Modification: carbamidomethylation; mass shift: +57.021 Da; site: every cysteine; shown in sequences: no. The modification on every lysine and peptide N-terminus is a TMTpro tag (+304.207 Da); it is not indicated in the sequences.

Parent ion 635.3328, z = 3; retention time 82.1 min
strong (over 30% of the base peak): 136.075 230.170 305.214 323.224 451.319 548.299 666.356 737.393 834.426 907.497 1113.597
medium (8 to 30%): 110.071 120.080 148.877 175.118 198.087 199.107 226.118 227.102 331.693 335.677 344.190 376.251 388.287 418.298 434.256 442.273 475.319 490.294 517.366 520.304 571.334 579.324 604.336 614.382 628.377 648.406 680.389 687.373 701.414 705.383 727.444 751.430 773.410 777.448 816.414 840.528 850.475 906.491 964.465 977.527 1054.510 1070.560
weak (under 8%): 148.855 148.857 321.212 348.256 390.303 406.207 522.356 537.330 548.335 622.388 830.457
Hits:
1. ANNTEYGLASGVFTR	99%
Mods: only the fixed ones
Precursor mass error: +0.3 ppm
Intensity explained: 40%
Source protein: Mitochondrial 10-formyltetrahydrofolate dehydrogenase (Aldh1l2, Q8K009)
Position in protein: 848-862
Taxon: Mus musculus
Measured neutral mass: 1902.977 Da
Assigned peaks:
175.118	y1 +R
579.324	y5
666.356	y6 +S
737.393	y7 +A
850.475	y8 +L
907.497	y9 +G
1070.560	y10 +Y
376.251	b1 +A
490.294	b2 +N
604.336	b3 +N
705.383	b4 +T
834.426	b5 +E
1054.510	b7 +YG
406.207	y3-NH3
687.373	b4-H2O
816.414	b5-H2O
348.256	a1
120.080	imm. F
136.075	imm. Y
305.214	cleaved tag

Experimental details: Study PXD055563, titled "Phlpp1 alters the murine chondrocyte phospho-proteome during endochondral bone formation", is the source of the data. The sample was sourced from Mus musculus. Sample conditions: material: chondrocytes; extract: total protein (unenriched); fraction: 03. The digest was prepared with trypsin. The mass spectrometer used for acquisition was Orbitrap Fusion Lumos.